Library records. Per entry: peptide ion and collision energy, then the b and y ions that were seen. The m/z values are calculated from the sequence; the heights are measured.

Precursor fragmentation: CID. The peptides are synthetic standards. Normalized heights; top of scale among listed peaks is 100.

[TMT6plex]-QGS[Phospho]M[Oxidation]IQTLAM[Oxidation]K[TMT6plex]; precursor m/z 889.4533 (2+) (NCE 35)
[
(808.480, 100) y5
(842.368, 3) b5
(376.276, 2) y1
(594.348, 2) y3
(936.539, 2) y6
(1196.658, 2) y8
(358.229, 1) b1
(707.432, 1) y4
(970.427, 1) b6
(1049.623, 1) y7
]

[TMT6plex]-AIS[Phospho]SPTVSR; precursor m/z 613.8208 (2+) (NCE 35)
[
(646.352, 100) y6
(559.320, 32) y5
(581.290, 20) b3
(414.291, 17) b2
(301.207, 15) b1
(262.151, 11) y2
(813.350, 9) y7
(965.491, 8) b7
(462.267, 4) y4
(668.322, 4) b4
(765.375, 4) b5
(175.119, 3) y1
(361.219, 3) y3
(463.721, 2) y8++
(866.422, 2) b6
(926.434, 2) y8
(1052.523, 2) b8
(231.637, 1) y4++
]

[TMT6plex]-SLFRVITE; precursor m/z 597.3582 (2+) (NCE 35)
[
(523.832, 100) b7++
(367.232, 83) b4++
(473.308, 67) b6++
(430.286, 40) b2
(416.766, 38) b5++
(877.514, 32) y7
(249.108, 30) y2
(577.355, 30) b3
(764.430, 22) y6
(317.202, 20) b1
(945.608, 15) b6
(617.362, 8) y5
(733.456, 5) b4
(832.524, 2) b5
(1046.656, 2) b7
]

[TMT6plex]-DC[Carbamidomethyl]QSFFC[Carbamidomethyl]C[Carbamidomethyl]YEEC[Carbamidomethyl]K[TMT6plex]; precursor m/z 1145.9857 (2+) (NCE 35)
[
(1424.585, 100) y8
(1277.516, 93) y7
(1014.455, 77) b6
(867.387, 68) b5
(1117.486, 60) y6
(665.349, 53) y3
(1658.685, 51) y10
(536.306, 50) y2
(720.318, 50) b4
(1571.653, 48) y9
(957.455, 47) y5
(1626.622, 46) b10
(794.392, 43) y4
(633.286, 41) b3
(1755.665, 39) b11
(505.228, 30) b2
(1174.486, 28) b7
(1946.774, 28) y12
(376.276, 23) y1
(345.197, 21) b1
(1334.516, 21) b8
(1497.580, 19) b9
(1915.696, 17) b12
(1786.744, 11) y11
(786.330, 3) y9++
(893.875, 2) y11++
]

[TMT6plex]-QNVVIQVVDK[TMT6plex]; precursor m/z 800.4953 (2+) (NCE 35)
[
(376.276, 100) y1
(670.409, 56) b4
(571.340, 49) b3
(472.272, 31) b2
(930.582, 29) y6
(783.493, 27) b5
(590.371, 25) y3
(491.303, 22) y2
(1224.715, 22) b9
(1029.651, 21) y7
(911.551, 20) b6
(689.440, 19) y4
(358.229, 18) b1
(817.498, 15) y5
(1010.620, 14) b7
(1109.688, 7) b8
(1242.762, 7) y9
(1128.719, 5) y8
]

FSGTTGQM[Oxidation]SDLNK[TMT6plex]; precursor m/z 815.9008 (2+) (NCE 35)
[
(698.851, 100) y11++
(1137.577, 88) y8
(490.319, 80) y2
(952.497, 75) y6
(603.403, 68) y3
(805.462, 68) y5
(619.816, 58) y9++
(376.276, 55) y1
(718.430, 48) y4
(1238.625, 35) y9
(670.340, 27) y10++
(1028.399, 25) b10
(1080.556, 22) y7
(1255.526, 20) b12
(476.752, 17) y6++
(679.305, 17) b7
(742.367, 17) y12++
(569.292, 15) y8++
(1141.483, 12) b11
(393.177, 7) b4
(494.225, 5) b5
(540.781, 5) y7++
(551.246, 5) b6
(826.340, 5) b8
(913.372, 5) b9
(1396.694, 2) y11
]

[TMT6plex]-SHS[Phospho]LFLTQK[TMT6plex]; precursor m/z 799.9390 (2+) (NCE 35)
[
(376.276, 100) y1
(978.619, 79) y6
(605.382, 68) y3
(718.466, 67) y4
(865.534, 62) y5
(994.496, 45) b6
(454.261, 39) b2
(612.305, 38) b8++
(317.202, 26) b1
(641.842, 25) y8++
(881.412, 25) b5
(504.334, 22) y2
(1223.602, 18) b8
(573.312, 13) y7++
(1145.617, 13) y7
(1282.676, 13) y8
(359.737, 11) y4++
(489.813, 10) y6++
(734.344, 10) b4
(621.260, 9) b3
(441.210, 8) b5++
(367.675, 7) b4++
(433.271, 7) y5++
(497.752, 5) b6++
(1095.544, 4) b7
(548.276, 1) b7++
]

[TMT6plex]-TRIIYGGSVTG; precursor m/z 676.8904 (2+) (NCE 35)
[
(588.851, 100) b9++
(539.316, 88) b8++
(639.374, 74) b10++
(640.294, 35) y7
(1077.625, 29) b8
(1176.694, 21) b9
(713.487, 10) b4
(487.319, 9) b2
(876.550, 9) b5
(990.593, 7) b7
(495.800, 6) b7++
(438.779, 5) b5++
(467.290, 5) b6++
(933.572, 5) b6
(600.403, 4) b3
(1022.563, 3) y10
(331.218, 1) b1
]

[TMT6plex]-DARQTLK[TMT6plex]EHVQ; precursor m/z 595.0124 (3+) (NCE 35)
[
(719.920, 100) y10++
(700.917, 73) b8++
(345.197, 64) b1
(769.446, 33) b9++
(818.980, 22) b10++
(636.395, 20) b7++
(383.204, 18) y3
(572.335, 9) b3
(246.145, 7) y2
(286.671, 7) b3++
(512.246, 7) y4
(542.322, 7) y7++
(606.351, 7) y8++
(684.401, 7) y9++
(350.701, 4) b4++
(401.224, 4) b5++
(416.234, 4) b2
(869.504, 4) y5
(914.526, 2) b6
(982.588, 2) y6
(1083.636, 2) y7
]

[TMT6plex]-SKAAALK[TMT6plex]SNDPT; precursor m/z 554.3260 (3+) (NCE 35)
[
(722.930, 100) b10++
(564.879, 47) b7++
(533.220, 22) y5
(665.416, 20) b9++
(217.118, 15) y2
(608.840, 9) y10++
(537.803, 8) y8++
(502.285, 5) y7++
(516.334, 4) b3
(658.409, 4) b5
(890.478, 4) y6
(332.145, 3) y3
(386.250, 3) b6++
(587.371, 3) b4
(445.297, 2) b2
(446.188, 2) y4
(329.708, 1) b5++
]

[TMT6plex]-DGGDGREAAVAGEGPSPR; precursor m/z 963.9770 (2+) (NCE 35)
[
(791.882, 100) y17++
(677.347, 35) y14++
(513.278, 18) y5
(574.267, 16) b4
(1353.687, 16) y14
(1414.676, 13) b13
(916.432, 4) b7
(1011.522, 4) y11
(940.485, 3) y10
(1140.564, 3) y12
(345.197, 2) b1
(699.342, 2) y7
(770.379, 2) y8
(876.921, 2) b17++
(1582.757, 2) y17
(734.861, 1) y15++
(787.390, 1) b6
(828.395, 1) b16++
(869.448, 1) y9
(1228.612, 1) b11
]

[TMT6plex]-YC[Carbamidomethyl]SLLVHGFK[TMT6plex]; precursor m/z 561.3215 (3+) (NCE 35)
[
(580.366, 100) y3
(359.216, 57) y4++
(965.533, 46) b6
(717.424, 30) y4
(866.464, 30) b5
(523.344, 26) y2
(753.380, 20) b4
(551.799, 16) b7++
(376.276, 15) y1
(408.750, 6) y5++
(640.296, 4) b3
(653.844, 4) b9++
(816.493, 4) y5
(465.292, 2) y6++
(645.366, 2) y9++
(393.234, 1) b1
(553.264, 1) b2
]

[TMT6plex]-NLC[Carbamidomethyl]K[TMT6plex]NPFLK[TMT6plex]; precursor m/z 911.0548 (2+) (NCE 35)
[
(733.481, 100) y4
(1088.629, 84) b5
(376.276, 50) y1
(666.879, 47) b7++
(1445.834, 47) b8
(847.524, 44) y5
(723.421, 38) b8++
(739.452, 31) y8++
(367.244, 28) y4++
(974.586, 28) b4
(489.360, 25) y2
(1332.750, 22) b7
(1364.812, 22) y7
(682.910, 19) y7++
(344.213, 16) b1
(457.297, 16) b2
(544.818, 16) b5++
(1204.782, 16) y6
(1477.896, 12) y8
(593.344, 9) b6++
(617.328, 9) b3
(636.428, 9) y3
(602.895, 6) y6++
(1185.681, 6) b6
(487.797, 3) b4++
]